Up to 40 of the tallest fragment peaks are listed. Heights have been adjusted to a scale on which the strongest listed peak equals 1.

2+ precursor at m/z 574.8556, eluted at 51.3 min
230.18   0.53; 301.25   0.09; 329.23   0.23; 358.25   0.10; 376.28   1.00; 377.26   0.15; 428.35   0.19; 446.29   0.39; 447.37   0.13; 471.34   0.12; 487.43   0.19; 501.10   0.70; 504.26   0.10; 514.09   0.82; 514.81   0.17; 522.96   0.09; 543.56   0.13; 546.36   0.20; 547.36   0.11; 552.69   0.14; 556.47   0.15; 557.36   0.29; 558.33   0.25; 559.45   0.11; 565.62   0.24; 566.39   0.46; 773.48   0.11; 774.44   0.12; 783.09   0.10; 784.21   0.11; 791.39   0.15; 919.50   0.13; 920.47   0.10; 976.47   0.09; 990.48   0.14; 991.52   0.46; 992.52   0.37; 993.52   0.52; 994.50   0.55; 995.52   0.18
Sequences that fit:
- [TMT6plex]-TSGAGAVK[TMT6plex] (0.50)
- anything else (0.50)
Precursor neutral mass: 1147.697 Da
Interpreted peaks:
230.18   0.53 ?; 301.25   0.09 ?; 329.23   0.23 ?; 358.25   0.10 y1-H2O; 376.28   1.00 y1; 377.26   0.15 y1 isotope; 428.35   0.19 ?; 446.29   0.39 ?; 447.37   0.13 ?; 471.34   0.12 ?; 487.43   0.19 ?; 501.10   0.70 ?; 504.26   0.10 ?; 514.09   0.82 ?; 514.81   0.17 ?; 522.96   0.09 ?; 543.56   0.13 ?; 546.36   0.20 y3 or b4; 547.36   0.11 ?; 552.69   0.14 ?; 556.47   0.15 ?; 557.36   0.29 ?; 558.33   0.25 ?; 559.45   0.11 ?; 565.62   0.24 ?; 566.39   0.46 ?; 773.48   0.11 b7; 774.44   0.12 ?; 783.09   0.10 ?; 784.21   0.11 ?; 791.39   0.15 ?; 919.50   0.13 ?; 920.47   0.10 ?; 976.47   0.09 ?; 990.48   0.14 ?; 991.52   0.46 ?; 992.52   0.37 ?; 993.52   0.52 ?; 994.50   0.55 ?; 995.52   0.18 ?

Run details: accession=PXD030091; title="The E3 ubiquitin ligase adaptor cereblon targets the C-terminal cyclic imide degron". The study covers Homo sapiens and Bos taurus. Sample details: strain: HEK293T; material: cells. Peptides were produced with trypsin as the protease. Mass spectrometer: Orbitrap Fusion Lumos. Fragmentation method: CID. Fragments were measured at unit resolution, so match them within 0.5 m/z.